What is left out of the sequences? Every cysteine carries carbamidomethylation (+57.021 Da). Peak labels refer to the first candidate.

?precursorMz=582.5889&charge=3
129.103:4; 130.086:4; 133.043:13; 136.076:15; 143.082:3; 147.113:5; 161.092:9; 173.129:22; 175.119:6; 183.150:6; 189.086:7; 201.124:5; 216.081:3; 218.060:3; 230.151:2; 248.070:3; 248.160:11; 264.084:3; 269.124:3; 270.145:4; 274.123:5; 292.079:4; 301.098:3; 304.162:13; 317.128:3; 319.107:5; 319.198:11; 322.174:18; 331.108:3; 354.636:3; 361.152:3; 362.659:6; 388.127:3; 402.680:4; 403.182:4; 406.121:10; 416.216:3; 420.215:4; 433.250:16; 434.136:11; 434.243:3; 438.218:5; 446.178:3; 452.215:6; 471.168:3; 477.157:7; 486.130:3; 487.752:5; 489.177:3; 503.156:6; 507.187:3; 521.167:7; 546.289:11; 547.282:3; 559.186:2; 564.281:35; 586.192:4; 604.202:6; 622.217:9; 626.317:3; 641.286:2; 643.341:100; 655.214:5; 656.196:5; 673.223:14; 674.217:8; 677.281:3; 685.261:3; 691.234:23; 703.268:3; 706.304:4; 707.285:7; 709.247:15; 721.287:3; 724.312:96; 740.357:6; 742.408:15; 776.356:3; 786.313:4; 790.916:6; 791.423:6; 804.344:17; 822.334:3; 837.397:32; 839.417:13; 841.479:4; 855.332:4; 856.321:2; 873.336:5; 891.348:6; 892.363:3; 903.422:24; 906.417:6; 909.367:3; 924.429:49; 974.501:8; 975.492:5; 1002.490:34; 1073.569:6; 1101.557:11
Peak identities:
mz,ion
724.312,y6+
924.429,y8+
564.281,y5+
837.397,y7+
691.234,b7-H2O+
709.247,b7+
133.043,imm C(cam)
319.198,y3+
248.160,y2+
434.136,int(CGTD)
406.121,int(CMN)
161.092,a2+
622.217,b6+
477.157,int(CMNA)
707.285,y6-NH3+
189.086,b2+
891.348,b9-H2O+
604.202,b6-H2O+
906.417,y8-H2O+
362.659,y6++
147.113,y1+
319.107,int(CGT)
130.086,y1-NH3+
706.304,y6-H2O+
403.182,int(DSLS)
129.103,y1-H2O+
301.098,int(CGT-H2O)
361.152,int(SLC)
331.108,b3-H2O+
416.216,y4-NH3+
317.128,int(MNA)
489.177,b5-H2O+
909.367,b9+
822.334,b8+
388.127,b4-H2O+
507.187,b5+
230.151,y2-H2O+
Leading candidate: TSCGTDSLSLCMNATK
Confidence in the match: 99%
Chemical formula: C67H116N20O28S3
Monoisotopic mass: 1744.7430 Da
Matched intensity: 45%
Likely co-fragmented peptide: YPEREEVVVPIEER, 3+, precursor 581.97. Ions: y1+ 175.119, y2+ 304.162, y4+ 546.289, y5+ 643.341, y6+ 742.408, y7+ 841.479, b7+ 903.422, b8+ 1002.490, b9+ 1101.557

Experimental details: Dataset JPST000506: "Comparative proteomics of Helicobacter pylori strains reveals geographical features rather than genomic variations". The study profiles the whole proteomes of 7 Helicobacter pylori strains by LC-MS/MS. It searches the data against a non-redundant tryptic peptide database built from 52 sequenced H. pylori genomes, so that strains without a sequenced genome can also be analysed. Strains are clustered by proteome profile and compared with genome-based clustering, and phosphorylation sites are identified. The digesting enzyme was trypsin.